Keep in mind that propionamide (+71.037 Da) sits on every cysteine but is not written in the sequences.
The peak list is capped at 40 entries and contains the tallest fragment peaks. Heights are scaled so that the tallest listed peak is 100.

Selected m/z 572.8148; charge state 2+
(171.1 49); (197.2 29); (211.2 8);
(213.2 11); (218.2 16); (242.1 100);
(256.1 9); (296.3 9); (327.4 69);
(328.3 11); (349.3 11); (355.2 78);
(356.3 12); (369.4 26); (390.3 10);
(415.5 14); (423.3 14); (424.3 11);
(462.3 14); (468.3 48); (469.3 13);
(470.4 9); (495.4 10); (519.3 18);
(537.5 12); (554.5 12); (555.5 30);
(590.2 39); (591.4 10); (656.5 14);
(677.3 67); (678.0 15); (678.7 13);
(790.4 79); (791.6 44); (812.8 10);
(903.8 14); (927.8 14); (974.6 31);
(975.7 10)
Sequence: VAAIISAEGDAK 0.99
Modified residues: none
Molecular formula: C49H85N13O18
Theoretical neutral mass: 1143.6136 Da
Error: +1.3 ppm
Explained intensity: 64%
Protein: Prohibitin (1700071K01Rik, Q3V2K0)
Location: 208-219
Taxon: Mus musculus
Residues whose order the peaks leave open: V1-A2, G9-D10, A11-K12
Peaks accounted for: [(242.1, "b3+"), (790.4, "y8+"), (355.2, "b4+"), (677.3, "y7+"), (171.1, "b2+"), (468.3, "b5+"), (791.6, "y8+ 13C"), (590.2, "y6+"), (974.6, "y10+"), (555.5, "b6+"), (519.3, "y5+"), (218.2, "y2+"), (469.3, "b5+ 13C"), (356.3, "b4+ 13C"), (975.7, "y10+ 13C"), (390.3, "y4+")]

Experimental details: Sample from Mus musculus. The study asks how loss of protamine 2 causes secondary sperm defects in mice. Epididymal sperm proteomes of Prm2-deficient, heterozygous and wild-type males were compared by label-free quantitative proteomics. The peptides come from proteins digested with trypsin. Setup: LTQ Orbitrap Elite, CID. Fragments were measured at unit resolution, so match them within 0.5 m/z.